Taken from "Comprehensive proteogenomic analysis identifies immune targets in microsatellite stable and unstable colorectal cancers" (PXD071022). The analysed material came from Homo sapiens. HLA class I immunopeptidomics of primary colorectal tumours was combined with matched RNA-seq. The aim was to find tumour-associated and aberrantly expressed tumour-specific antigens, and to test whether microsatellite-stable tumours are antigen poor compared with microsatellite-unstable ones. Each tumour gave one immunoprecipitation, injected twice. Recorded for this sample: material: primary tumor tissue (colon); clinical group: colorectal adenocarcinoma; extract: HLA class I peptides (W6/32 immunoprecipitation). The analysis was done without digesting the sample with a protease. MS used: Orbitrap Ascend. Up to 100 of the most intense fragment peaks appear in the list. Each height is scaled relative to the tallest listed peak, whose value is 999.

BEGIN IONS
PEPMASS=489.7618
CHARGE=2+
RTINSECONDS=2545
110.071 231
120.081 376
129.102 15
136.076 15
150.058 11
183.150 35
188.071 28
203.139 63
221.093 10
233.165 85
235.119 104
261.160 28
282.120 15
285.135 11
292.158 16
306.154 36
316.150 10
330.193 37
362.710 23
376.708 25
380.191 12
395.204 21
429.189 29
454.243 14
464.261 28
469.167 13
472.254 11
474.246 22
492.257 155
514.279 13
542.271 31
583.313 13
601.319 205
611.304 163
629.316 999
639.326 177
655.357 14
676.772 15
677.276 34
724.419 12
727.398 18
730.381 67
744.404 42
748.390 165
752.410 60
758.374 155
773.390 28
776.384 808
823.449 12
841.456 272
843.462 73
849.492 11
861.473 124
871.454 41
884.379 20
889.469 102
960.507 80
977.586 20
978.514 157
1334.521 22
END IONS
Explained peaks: b(6)+ at 629.316; b(7)+ at 776.384; imm. F at 120.081; y(8)+ at 841.456; imm. H at 110.071; a(6)+ at 601.319; internal PISGHF at 639.326; a(7)+ at 748.390; b(6)-H2O+ at 611.304; parent+ at 978.514; b(5)+ at 492.257; b(7)-H2O+ at 758.374; a(8)+ at 861.473; b(2)+ at 235.119; b(8)+ at 889.469; internal FI-CO at 233.165; y(2)+ at 203.139; y(7)+ at 744.404; b(8)-H2O+ at 871.454; b(3)-H2O+ at 330.193; b(6)-H2O++ at 306.154; internal SGHF at 429.189; a(5)+ at 464.261; internal FI at 261.160; b(5)-H2O+ at 474.246; internal ISGH at 395.204; internal SGH at 282.120; y(8)-H2O+ at 823.449; internal HF at 285.135
Match: HPISGHFIA
Confidence: 0.99
Mods: none; Precursor error: +0.8 ppm; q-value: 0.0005; From protein: Sphingolipid delta(4)-desaturase DES1 (DEGS1, O15121); Measured neutral mass: 977.509 Da